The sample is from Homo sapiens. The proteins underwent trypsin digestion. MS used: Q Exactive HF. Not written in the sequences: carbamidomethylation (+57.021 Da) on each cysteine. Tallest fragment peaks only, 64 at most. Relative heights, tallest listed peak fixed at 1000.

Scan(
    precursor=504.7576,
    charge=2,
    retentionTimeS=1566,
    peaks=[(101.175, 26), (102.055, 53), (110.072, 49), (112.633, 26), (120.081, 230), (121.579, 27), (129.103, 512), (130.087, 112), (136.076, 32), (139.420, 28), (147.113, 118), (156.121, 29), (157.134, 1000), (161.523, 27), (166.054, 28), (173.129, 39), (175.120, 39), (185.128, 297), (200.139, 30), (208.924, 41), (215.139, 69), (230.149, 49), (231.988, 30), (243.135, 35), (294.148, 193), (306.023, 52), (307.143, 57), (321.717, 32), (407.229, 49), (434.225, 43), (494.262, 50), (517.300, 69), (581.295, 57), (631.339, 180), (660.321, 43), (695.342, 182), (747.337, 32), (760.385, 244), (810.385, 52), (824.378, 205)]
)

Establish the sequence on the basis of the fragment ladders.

Charge 2+ and m/z 504.7576 put the neutral mass of the precursor at 1007.501 Da.

y ladder from the C-terminus, baseline water + proton = 19.018:
y1 147.113: +128.095 = K
y2 294.148: +147.035 = M(+15.99)
y3 407.229: +113.081 = L/I
y4 494.262: +87.033 = S
y5 581.295: +87.033 = S
y6 695.342: +114.047 = N
y7 824.378: +129.036 = E
How far from the last y ion to MH+? 184.13 = tentatively A + L/I, order unknown

Together the steps give {184.13}ENSSLM(ox)K, with each open stretch written as its mass. L is written for L/I.

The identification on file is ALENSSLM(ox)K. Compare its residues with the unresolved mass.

184.13 = AL (calculated 184.121)
Calculated mass 1007.496 Da; observed 1007.501 Da.

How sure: high
Explained peaks: 147.113: y1 | 294.148: y2 | 407.229: y3 | 494.262: y4 | 581.295: y5 | 695.342: y6 | 824.378: y7 | 185.128: b2 | 129.103: y1-18 | 130.087: y1-17 | 230.149: y2-64 | 517.300: y5-64 | 631.339: y6-64 | 760.385: y7-64 | 157.134: a2 | 215.139: int. LE-28 | 243.135: int. LE | 102.055: imm. E